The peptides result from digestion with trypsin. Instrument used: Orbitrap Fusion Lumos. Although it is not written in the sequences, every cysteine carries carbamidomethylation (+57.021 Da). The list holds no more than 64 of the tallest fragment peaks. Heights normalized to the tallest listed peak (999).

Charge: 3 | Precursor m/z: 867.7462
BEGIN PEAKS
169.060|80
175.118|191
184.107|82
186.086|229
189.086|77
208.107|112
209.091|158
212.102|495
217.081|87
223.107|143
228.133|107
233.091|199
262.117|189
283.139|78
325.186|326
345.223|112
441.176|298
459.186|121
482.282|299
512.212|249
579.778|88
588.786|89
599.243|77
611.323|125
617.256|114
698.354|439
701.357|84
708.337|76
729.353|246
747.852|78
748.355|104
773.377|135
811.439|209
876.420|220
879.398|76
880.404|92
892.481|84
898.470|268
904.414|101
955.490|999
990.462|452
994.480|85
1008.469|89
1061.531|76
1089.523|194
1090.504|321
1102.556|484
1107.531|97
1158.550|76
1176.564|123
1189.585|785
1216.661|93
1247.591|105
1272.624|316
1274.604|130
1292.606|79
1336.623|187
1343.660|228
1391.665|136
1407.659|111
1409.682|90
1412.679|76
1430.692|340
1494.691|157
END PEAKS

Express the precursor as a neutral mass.
Computed: 2600.217 Da. Method: (m/z − 1.00728) × 3.

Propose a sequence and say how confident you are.
1. QPYSASLFNVSAM(ox)SFGSLSEHAVR (99%)

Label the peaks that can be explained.
175.118 y1, 345.223 y3, 482.282 y4, 611.323 y5, 698.354 y6, 811.439 y7, 898.470 y8, 955.490 y9, 1102.556 y10, 1189.585 y11, 1336.623 y12, 1407.659 y13, 1494.691 y14, 747.852 y14^2, 1008.469 b9, 1107.531 b10, 1272.624 y12-64, 1343.660 y13-64, 1430.692 y14-64, 208.107 b2-18, 209.091 b2-17, 459.186 b4-17, 617.256 b6-17, 729.353 b7-18, 876.420 b8-18, 990.462 b9-18, 1089.523 b10-18, 1090.504 b10-17, 1176.564 b11-18, 1247.591 b12-18, 189.086 internal SE-28, 217.081 internal SE, 262.117 internal FN, 748.355 y14^2 isotope

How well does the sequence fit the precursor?
Compared with the calculated m/z (867.7516), the error amounts to -6.2 ppm.

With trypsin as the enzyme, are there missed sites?
No, none.

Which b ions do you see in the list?
b9 and b10.